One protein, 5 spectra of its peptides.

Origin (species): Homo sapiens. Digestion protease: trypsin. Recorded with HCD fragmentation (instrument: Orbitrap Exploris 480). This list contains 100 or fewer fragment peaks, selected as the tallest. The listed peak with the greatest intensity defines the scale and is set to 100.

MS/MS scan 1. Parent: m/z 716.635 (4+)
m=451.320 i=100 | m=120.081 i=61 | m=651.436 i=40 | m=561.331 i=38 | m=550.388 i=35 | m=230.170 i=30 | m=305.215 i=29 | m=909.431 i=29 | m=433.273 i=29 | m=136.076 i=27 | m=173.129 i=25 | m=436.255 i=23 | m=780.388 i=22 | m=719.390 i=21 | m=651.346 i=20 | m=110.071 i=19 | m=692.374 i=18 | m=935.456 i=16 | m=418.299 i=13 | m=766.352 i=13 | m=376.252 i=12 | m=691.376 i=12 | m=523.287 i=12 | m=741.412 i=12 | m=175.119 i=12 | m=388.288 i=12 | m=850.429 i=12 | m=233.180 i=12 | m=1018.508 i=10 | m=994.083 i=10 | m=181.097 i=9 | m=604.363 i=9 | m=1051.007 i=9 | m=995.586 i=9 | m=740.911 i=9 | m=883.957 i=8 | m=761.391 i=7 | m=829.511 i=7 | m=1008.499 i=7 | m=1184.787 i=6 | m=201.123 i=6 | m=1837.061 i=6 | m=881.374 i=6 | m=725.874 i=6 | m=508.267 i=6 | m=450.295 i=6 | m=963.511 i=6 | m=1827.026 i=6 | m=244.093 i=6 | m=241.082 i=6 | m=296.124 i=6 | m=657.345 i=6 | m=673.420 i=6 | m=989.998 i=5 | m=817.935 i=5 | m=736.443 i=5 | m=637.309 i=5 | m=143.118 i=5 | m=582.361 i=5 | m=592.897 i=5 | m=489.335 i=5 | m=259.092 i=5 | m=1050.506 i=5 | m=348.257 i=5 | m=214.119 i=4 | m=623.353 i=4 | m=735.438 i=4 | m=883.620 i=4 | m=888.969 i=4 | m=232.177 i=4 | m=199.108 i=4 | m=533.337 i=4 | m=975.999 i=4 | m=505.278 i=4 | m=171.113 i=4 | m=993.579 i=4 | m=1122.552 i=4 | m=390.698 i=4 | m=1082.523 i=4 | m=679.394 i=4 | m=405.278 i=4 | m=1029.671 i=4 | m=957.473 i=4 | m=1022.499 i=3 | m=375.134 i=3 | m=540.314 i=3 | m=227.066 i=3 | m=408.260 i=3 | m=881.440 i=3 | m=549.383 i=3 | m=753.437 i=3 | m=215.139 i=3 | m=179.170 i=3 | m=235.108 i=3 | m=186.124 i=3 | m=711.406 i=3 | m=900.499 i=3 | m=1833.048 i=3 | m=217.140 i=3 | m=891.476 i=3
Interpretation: [TMTpro]-MSQEEVNVFRLEM[Oxidation]EGITVK[TMTpro] [99%]
Peak identities:
y1	451.320
y2	550.388
y3	651.436
b1	436.255
b2	523.287
b3	651.346
b4	780.388
b5	909.431
b6	1008.499
b7	1122.552
b12^2	883.957
b13^2	957.473
b15^2	1050.506
b2-18	505.278
a1	408.260
a3	623.353
a5	881.440
immonium F	120.081
intact tag	305.215
b15^2 isotope	1051.007

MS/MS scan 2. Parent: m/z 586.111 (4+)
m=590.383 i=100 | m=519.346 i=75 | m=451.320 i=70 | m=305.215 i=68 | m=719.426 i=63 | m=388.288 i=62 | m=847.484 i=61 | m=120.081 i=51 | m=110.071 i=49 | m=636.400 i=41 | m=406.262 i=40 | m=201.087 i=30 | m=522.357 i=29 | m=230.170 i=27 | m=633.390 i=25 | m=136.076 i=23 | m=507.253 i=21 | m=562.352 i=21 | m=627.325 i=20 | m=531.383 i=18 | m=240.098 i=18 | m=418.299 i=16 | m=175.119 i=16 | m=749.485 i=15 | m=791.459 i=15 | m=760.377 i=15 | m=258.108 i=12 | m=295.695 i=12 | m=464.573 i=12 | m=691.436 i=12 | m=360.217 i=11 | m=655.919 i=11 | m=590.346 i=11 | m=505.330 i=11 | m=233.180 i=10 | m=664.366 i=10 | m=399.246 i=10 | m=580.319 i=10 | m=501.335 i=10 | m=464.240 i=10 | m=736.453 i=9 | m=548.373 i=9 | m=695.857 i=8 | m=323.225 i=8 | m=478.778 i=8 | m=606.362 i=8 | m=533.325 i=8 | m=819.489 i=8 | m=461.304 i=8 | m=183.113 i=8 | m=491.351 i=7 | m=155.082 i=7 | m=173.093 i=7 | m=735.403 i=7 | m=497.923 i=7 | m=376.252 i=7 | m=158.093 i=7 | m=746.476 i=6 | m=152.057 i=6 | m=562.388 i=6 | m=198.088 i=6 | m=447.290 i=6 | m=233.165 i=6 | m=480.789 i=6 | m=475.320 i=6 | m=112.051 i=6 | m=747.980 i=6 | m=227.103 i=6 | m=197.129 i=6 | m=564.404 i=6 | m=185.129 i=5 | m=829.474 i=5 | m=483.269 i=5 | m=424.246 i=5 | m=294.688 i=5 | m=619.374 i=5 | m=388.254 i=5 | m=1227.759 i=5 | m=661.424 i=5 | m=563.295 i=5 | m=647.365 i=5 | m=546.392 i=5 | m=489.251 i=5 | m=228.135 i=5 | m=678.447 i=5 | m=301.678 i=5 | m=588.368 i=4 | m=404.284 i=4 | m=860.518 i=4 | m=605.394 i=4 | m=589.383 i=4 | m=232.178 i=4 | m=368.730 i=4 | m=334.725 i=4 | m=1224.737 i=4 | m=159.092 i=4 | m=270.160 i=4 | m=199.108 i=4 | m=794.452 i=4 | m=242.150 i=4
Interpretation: [TMTpro]-TIAEQLAEK[TMTpro]INAK[TMTpro] [99%]
Peak identities:
y1	451.320
y2	522.357
y3	636.400
y4	749.485
y6^2	655.919
y7^2	691.436
y8^2	747.980
b1	406.262
b2	519.346
b3	590.383
b4	719.426
b5	847.484
y2-17	505.330
y3-17	619.374
b2-18	501.335
b5-18	829.474
a2	491.351
a3	562.388
a5	819.489
int(AEK[TMTpro])	633.390
int(LAEK[TMTpro])	746.476
intact tag	305.215

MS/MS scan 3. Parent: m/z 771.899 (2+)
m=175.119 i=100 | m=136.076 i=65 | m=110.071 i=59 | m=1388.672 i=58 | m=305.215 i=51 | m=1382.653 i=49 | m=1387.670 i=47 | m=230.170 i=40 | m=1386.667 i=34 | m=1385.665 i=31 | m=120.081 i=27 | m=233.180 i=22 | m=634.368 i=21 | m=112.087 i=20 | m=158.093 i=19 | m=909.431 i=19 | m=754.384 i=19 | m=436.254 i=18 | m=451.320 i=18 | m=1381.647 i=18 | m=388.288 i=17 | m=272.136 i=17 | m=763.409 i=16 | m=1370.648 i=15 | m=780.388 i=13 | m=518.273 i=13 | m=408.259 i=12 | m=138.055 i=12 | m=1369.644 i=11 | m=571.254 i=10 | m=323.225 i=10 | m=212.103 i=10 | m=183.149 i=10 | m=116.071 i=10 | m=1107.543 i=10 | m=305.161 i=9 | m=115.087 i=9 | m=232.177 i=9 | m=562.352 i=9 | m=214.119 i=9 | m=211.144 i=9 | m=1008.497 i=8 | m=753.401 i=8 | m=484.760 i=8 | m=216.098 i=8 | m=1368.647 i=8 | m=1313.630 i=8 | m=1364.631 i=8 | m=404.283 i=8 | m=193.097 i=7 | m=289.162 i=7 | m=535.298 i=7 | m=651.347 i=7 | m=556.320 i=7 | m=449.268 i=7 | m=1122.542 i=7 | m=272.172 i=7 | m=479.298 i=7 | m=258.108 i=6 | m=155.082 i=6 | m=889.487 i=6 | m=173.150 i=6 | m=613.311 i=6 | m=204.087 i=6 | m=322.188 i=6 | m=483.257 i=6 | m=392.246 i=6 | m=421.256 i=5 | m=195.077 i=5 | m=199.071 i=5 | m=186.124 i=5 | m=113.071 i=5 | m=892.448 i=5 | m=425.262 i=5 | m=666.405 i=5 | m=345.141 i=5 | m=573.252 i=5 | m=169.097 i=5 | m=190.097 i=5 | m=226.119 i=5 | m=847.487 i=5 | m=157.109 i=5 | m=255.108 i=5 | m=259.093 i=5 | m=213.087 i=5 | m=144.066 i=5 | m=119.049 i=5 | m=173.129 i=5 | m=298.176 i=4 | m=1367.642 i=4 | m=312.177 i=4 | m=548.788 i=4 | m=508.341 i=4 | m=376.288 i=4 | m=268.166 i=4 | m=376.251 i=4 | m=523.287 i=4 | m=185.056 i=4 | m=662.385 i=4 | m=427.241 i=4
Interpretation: [TMTpro]-MSQEEVNVFR [99%]
Peak identities:
y1	175.119
y2	322.188
y3	421.256
y4	535.298
y5	634.368
y6	763.409
y7	892.448
y9	1107.543
b1	436.254
b2	523.287
b3	651.347
b4	780.388
b5	909.431
b6	1008.497
b7	1122.542
y1-18	157.109
y1-17	158.093
y2-17	305.161
y4-17	518.273
a1	408.259
int(SQE)	345.141
immonium R-17	112.087
immonium F	120.081
intact tag	305.215

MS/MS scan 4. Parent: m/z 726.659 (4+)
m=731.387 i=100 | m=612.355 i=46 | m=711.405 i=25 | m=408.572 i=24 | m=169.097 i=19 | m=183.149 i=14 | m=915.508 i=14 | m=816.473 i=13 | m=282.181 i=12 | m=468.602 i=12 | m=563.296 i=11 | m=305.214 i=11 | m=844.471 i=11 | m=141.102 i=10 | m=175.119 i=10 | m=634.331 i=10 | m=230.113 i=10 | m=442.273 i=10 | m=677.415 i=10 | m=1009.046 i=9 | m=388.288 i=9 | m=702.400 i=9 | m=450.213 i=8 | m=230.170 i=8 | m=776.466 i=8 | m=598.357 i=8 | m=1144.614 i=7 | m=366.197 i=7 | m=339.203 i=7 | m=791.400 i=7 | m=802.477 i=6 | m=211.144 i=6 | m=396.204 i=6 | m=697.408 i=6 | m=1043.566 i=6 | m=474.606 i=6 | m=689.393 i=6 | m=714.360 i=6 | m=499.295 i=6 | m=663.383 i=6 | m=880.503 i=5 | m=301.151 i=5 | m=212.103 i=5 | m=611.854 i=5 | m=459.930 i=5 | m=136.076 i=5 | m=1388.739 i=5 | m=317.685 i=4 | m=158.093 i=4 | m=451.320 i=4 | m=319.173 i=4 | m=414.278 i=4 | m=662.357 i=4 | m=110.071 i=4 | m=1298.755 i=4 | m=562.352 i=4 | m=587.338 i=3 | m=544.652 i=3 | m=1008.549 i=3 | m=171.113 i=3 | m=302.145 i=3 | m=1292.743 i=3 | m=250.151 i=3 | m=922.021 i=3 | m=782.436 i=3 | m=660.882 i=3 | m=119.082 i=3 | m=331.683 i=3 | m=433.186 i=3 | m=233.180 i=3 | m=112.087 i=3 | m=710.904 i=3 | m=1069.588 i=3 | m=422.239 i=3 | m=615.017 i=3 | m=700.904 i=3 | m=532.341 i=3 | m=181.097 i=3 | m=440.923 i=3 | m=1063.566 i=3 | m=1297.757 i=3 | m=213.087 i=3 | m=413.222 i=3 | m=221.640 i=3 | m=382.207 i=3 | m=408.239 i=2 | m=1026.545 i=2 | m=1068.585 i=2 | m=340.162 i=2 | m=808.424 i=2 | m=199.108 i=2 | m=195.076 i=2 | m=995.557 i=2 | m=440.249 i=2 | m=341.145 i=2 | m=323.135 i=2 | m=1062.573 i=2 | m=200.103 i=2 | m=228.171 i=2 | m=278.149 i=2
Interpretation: [TMTpro]-HGYEK[TMTpro]PTPIQTQAIPAIMSGR [99%]
Peak identities:
y1	175.119
y3	319.173
y4	450.213
y5	563.296
y6	634.331
y7	731.387
y7^2	366.197
y8	844.471
y9	915.508
y10	1043.566
y11	1144.614
b1	442.273
b1^2	221.640
b2	499.295
b2^2	250.151
b3	662.357
b3^2	331.683
b4	791.400
b4^2	396.204
b5^2	612.355
b5^3	408.572
b6^2	660.882
b6^3	440.923
b7^2	711.405
b7^3	474.606
b9^2	816.473
b9^3	544.652
b10^2	880.503
b10^3	587.338
y1-17	158.093
y3-17	302.145
y4-17	433.186
y7-17	714.360
y10-17	1026.545
b7-18^2	702.400
b11-18^2	922.021
a1	414.278
int(PA-28)	141.102
int(PA)	169.097
int(PT-28)	171.113
int(PT-18)	181.097
int(PI-28)	183.149
int(PT)	199.108
int(QA)	200.103
int(PI)	211.144
int(QT-18)	212.103
int(QT)	230.113
int(AIP)	282.181
int(TQA)	301.151
int(PIQ)	339.203
int(PAIM)	413.222
int(TPIQ)	440.249
int(EK[TMTpro])	562.352
int(GYEK[TMTpro])	782.436
immonium H	110.071
immonium R-17	112.087
immonium Y	136.076
intact tag	305.214

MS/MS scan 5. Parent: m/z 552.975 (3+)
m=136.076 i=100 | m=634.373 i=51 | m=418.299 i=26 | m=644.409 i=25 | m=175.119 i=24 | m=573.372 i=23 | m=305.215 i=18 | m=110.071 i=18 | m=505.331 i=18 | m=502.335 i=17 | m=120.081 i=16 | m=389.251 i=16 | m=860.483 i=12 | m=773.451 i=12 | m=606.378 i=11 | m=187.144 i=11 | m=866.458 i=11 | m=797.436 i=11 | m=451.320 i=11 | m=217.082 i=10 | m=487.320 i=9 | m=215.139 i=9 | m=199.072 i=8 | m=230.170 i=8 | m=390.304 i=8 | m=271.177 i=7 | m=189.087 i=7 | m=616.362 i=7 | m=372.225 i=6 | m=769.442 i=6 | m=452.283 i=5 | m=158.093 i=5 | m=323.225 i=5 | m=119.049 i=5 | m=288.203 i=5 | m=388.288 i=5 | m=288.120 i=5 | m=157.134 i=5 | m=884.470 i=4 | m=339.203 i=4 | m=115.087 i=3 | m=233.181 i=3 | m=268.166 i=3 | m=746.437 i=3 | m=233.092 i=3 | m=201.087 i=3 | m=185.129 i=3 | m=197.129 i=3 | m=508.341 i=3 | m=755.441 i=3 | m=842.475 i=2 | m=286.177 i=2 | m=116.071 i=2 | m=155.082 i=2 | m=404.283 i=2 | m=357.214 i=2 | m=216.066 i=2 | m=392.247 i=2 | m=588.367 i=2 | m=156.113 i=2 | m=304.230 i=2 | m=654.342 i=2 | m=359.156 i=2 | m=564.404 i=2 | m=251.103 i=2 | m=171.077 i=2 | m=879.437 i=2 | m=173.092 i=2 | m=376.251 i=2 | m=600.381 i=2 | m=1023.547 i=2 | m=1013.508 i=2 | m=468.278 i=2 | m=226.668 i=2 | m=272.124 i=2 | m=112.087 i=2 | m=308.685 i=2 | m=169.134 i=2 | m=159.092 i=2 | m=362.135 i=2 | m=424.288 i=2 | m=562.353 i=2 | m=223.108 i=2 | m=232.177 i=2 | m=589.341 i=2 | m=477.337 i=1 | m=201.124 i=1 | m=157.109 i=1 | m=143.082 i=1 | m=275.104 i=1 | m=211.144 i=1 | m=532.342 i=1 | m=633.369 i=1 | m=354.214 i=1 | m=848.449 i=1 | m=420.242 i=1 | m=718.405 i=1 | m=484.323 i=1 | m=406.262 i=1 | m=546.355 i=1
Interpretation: [TMTpro]-ISEYSEAAITIR [99%]
Peak identities:
y1	175.119
y2	288.203
y3	389.251
y4	502.335
y5	573.372
y6	644.409
y7	773.451
y8	860.483
y9	1023.547
b1	418.299
b2	505.331
b3	634.373
b4	797.436
b5	884.470
b6	1013.508
y1-18	157.109
y1-17	158.093
y2-17	271.177
y3-17	372.225
y4-18	484.323
y7-18	755.441
y8-18	842.475
b2-18	487.320
b3-18	616.362
b5-18	866.458
a1	390.304
a2	477.337
a3	606.378
a4	769.442
int(AA-28)	115.087
int(AA)	143.082
int(AI-28)	157.134
int(EA-28)	173.092
int(AI)	185.129
int(IT-28)	187.144
int(SE-28)	189.087
int(IT-18)	197.129
int(SE-18)	199.072
int(EA)	201.087
int(IT)	215.139
int(SE)	217.082
int(YS-28)	223.108
int(YS-18)	233.092
int(YS)	251.103
int(AIT-18)	268.166
int(EAA)	272.124
int(AIT)	286.177
int(SEA)	288.120
int(AAIT)	357.214
int(SEAA)	359.156
immonium R-17	112.087
immonium Y	136.076
intact tag	305.215

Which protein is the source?
Probable ATP-dependent RNA helicase DDX46 (DDX46, Q7L014).

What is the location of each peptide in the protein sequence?
MSQEEVNVFR (345-354), MSQEEVNVFRLEMEGITVK (345-363), HGYEKPTPIQTQAIPAIMSGR (390-410), TIAEQLAEKINAK (895-907), ISEYSEAAITIR (958-969).

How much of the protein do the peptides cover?
The coverage comes to 65 of 1031 residues, or 6%.